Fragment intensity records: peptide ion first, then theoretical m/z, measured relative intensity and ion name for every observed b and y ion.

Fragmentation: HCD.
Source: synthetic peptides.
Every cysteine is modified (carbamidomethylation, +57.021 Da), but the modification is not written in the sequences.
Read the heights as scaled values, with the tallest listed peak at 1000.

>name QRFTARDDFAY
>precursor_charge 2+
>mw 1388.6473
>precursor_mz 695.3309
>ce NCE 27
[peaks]
1) 495.741|1000 b8++
2) 438.228|293 b7++
3) 604.794|221 b10++
4) 1105.495|145 y9+
5) 182.081|106 y1+
6) 569.275|87 b9++
7) 285.167|63 b2+
8) 253.118|60 y2+
9) 958.427|42 y8+
10) 631.302|32 y10++
11) 380.714|27 b6++
12) 604.320|17 b5+
13) 786.342|15 y6+
14) 857.379|15 y7+
15) 432.235|13 b3+

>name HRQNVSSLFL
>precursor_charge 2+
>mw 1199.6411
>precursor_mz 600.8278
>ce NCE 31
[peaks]
1) 922.485|1000 b8+
2) 405.204|996 b7++
3) 461.746|716 b8++
4) 279.170|609 y2+
5) 809.401|494 b7+
6) 361.688|245 b6++
7) 535.281|245 b9++
8) 318.172|160 b5++
9) 1069.554|143 b9+
10) 635.337|134 b5+
11) 722.369|83 b6+
12) 536.269|67 b4+
13) 132.102|66 y1+
14) 294.167|64 b2+
15) 1063.589|47 y9+

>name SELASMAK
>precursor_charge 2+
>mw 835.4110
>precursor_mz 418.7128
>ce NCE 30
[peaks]
1) 620.344|1000 y6+
2) 217.082|708 b2+
3) 507.260|609 y5+
4) 436.222|334 y4+
5) 218.150|246 y2+
6) 349.190|136 y3+
7) 147.113|134 y1+
8) 749.386|57 y7+
9) 330.166|51 b3+
10) 310.675|21 y6++

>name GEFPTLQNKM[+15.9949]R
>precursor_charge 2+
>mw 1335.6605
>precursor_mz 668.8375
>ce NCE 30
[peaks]
1) 502.271|1000 y8++
2) 575.805|462 y9++
3) 1003.535|413 y8+
4) 187.071|184 b2+
5) 692.351|158 y5+
6) 906.483|134 y7+
7) 805.435|101 y6+
8) 334.140|85 b3+
9) 564.292|80 y4+
10) 453.745|56 y7++
11) 175.119|49 y1+
12) 403.221|40 y6++
13) 322.154|29 y2+
14) 1150.604|25 y9+
15) 645.324|23 b6+
16) 431.193|19 b4+
17) 640.327|18 y10++
18) 450.249|18 y3+
19) 532.240|18 b5+
20) 773.383|6 b7+

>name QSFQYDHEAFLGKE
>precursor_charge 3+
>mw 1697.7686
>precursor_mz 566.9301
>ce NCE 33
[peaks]
1) 333.177|1000 y3+
2) 604.783|921 y10++
3) 148.060|518 y1+
4) 446.261|471 y4+
5) 465.738|444 y8++
6) 664.366|391 y6+
7) 363.166|359 b3+
8) 593.329|329 y5+
9) 523.251|317 y9++
10) 793.409|233 y7+
11) 668.812|179 y11++
12) 216.098|173 b2+
13) 742.346|154 y12++
14) 1208.558|120 y10+
15) 785.862|105 y13++
16) 930.468|89 y8+
17) 1045.495|81 y9+
18) 297.168|40 y5++
19) 553.731|34 b9++
20) 223.634|17 y4++
21) 627.265|14 b10++
22) 1253.522|13 b10+
23) 491.225|13 b4+
24) 1106.454|13 b9+

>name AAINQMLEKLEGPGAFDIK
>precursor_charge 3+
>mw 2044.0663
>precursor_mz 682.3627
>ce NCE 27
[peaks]
1) 895.461|1000 y16++
2) 804.425|843 y8+
3) 774.411|480 y14++
4) 952.003|386 y17++
5) 838.440|379 y15++
6) 747.404|370 y7+
7) 260.197|362 y2+
8) 708.890|337 y13++
9) 933.468|291 y9+
10) 374.205|247 y7++
11) 652.348|181 y12++
12) 256.166|172 b3+
13) 587.827|170 y11++
14) 143.081|165 b2+
15) 500.268|164 b9++
16) 402.716|162 y8++
17) 1046.552|148 y10+
18) 147.113|146 y1+
19) 629.308|143 b6+
20) 650.351|135 y6+
21) 871.434|128 b8+
22) 498.267|119 b5+
23) 999.529|100 b9+
24) 522.292|96 y4+
25) 370.208|87 b4+
26) 1241.656|70 b11+
27) 1112.613|67 b10+
28) 375.224|66 y3+
29) 987.522|66 y18++
30) 742.392|60 b7+
31) 1174.647|59 y11+
32) 1298.677|58 b12+
33) 621.332|46 b11++